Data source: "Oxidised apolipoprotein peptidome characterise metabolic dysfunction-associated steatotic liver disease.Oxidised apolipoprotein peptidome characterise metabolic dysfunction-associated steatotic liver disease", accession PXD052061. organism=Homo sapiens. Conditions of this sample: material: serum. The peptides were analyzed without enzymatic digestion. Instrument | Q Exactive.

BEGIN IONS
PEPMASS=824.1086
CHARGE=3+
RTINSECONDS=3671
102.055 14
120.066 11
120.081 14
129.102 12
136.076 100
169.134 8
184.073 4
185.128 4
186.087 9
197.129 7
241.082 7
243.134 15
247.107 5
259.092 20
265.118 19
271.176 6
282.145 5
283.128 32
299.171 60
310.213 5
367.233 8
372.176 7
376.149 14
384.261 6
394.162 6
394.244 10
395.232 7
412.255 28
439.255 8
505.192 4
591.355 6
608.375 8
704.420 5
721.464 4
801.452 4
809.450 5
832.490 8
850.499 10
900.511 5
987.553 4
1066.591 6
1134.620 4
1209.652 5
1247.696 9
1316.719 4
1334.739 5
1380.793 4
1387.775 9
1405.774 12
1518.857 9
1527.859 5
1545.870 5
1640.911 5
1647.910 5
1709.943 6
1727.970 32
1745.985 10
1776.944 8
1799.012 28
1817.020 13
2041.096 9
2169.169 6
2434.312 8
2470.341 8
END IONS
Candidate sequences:
#1 QGLLPVLESFKVSFLSALEEYT (firm, 99%)
Share of listed intensity explained: 75%
Source protein: Apolipoprotein A-I (APOA1, P02647)
Protein positions: 240-261
Taxon: Homo sapiens
Measured neutral mass: 2469.304 Da
Order not shown by the fragments: Q1-G2, P5-V6, S9-F14, L15-S16, L18-E20
Fragment ions:
y1: 120.066
y2: 283.128
b2: 186.087
b3: 299.171
b4: 412.255
b6: 608.375
b7: 721.464
b8: 850.499
b14: 1545.870
b16: 1745.985
b17: 1817.020
y1-H2O: 102.055
y2-H2O: 265.118
y3-H2O: 394.162
b3-NH3: 282.145
b4-H2O: 394.244
b4-NH3: 395.232
b6-NH3: 591.355
b8-H2O: 832.490
b10-H2O: 1066.591
b13-H2O: 1380.793
b14-H2O: 1527.859
b16-H2O: 1727.970
b17-H2O: 1799.012
a3: 271.176
a4: 384.261
internal PV-CO: 169.134
internal AL: 185.128
internal PV: 197.129
internal EE-H2O: 241.082
internal LE: 243.134
internal EE: 259.092
internal LPV: 310.213
internal LEE: 372.176
internal PVLE: 439.255
imm F: 120.081
imm Y: 136.076